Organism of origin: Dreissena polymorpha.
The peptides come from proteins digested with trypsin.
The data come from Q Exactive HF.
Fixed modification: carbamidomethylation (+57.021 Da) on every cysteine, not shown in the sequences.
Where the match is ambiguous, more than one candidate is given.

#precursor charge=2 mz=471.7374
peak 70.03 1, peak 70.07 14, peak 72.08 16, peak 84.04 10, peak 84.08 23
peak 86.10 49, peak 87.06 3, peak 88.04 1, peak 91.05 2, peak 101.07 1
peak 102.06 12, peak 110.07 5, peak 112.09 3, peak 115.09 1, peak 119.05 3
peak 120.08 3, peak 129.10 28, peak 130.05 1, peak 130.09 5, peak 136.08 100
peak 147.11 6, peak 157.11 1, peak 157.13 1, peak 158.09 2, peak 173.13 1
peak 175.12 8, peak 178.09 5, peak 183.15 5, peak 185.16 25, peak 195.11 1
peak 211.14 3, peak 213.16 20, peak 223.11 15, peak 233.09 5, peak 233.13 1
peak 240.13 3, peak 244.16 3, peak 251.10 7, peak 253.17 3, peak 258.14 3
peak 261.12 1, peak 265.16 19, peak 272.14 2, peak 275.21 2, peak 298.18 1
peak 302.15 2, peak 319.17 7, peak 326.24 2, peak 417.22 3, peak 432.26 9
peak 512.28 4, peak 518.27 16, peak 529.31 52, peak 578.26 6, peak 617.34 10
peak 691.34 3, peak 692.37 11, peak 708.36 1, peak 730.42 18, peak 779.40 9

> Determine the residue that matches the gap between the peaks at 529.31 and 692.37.
The gap equals 163.06 and corresponds to tyrosine (Y), which has a residue mass of 163.06.

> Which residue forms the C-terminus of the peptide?
R, arginine.

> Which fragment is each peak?
m/z 175.12: y1
m/z 319.17: y3
m/z 432.26: y4
m/z 529.31: y5
m/z 265.16: y5^2+
m/z 692.37: y6
m/z 251.10: b2
m/z 157.11: y1-18
m/z 158.09: y1-17
m/z 302.15: y3-17
m/z 512.28: y5-17
m/z 233.09: b2-18
m/z 223.11: a2
m/z 183.15: int(PL-28)
m/z 211.14: int(PL)
m/z 233.13: int(YP-28)
m/z 240.13: int(LSG-18)
m/z 258.14: int(LSG)
m/z 261.12: int(YP)
m/z 298.18: int(PLS)
m/z 70.07: immonium P
m/z 86.10: immonium L/I
m/z 112.09: immonium R-17
m/z 136.08: immonium Y

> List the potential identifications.
SYYPLSGR
How sure: very high
Competing matches: n/a

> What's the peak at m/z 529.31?
Identity of m/z 529.31: y5 - the last 5 residues (PLSGR), charge 1+.

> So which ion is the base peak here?
The peak at m/z 136.08 belongs to immonium Y, i.e. the immonium ion of tyrosine.

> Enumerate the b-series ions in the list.
b2.